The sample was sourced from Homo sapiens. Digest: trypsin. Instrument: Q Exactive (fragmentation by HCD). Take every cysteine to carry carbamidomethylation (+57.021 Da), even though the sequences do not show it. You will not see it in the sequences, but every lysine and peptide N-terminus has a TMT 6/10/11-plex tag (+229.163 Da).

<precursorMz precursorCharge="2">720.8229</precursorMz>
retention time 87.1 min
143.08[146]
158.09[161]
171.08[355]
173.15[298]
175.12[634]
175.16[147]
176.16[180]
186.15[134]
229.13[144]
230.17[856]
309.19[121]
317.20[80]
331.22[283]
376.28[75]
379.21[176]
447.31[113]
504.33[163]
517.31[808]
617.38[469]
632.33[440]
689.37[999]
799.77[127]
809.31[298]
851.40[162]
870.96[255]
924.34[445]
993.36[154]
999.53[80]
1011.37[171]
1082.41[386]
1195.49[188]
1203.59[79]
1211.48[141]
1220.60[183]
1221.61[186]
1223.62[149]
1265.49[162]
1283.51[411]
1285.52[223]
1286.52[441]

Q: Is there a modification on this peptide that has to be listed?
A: No modification to report.

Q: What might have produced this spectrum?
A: SGCCDDSALAR (99%)

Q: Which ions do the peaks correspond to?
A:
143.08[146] none
158.09[161] y1-NH3
171.08[355] none
173.15[298] none
175.12[634] y1
175.16[147] none
176.16[180] none
186.15[134] none
229.13[144] y2-NH3
230.17[856] cleaved tag
309.19[121] none
317.20[80] b1
331.22[283] none
376.28[75] none
379.21[176] none
447.31[113] none
504.33[163] none
517.31[808] y5
617.38[469] none
632.33[440] y6
689.37[999] none
799.77[127] none
809.31[298] b5
851.40[162] none
870.96[255] none
924.34[445] b6
993.36[154] b7-H2O
999.53[80] none
1011.37[171] b7
1082.41[386] b8
1195.49[188] b9
1203.59[79] none
1211.48[141] none
1220.60[183] none
1221.61[186] none
1223.62[149] none
1265.49[162] none
1283.51[411] none
1285.52[223] none
1286.52[441] none

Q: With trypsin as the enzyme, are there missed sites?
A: None.

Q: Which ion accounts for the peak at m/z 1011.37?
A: That peak, m/z 1011.37, is b7: the first 7 residues (SGCCDDS), charge 1+.

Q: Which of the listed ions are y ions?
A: y1, y5 and y6.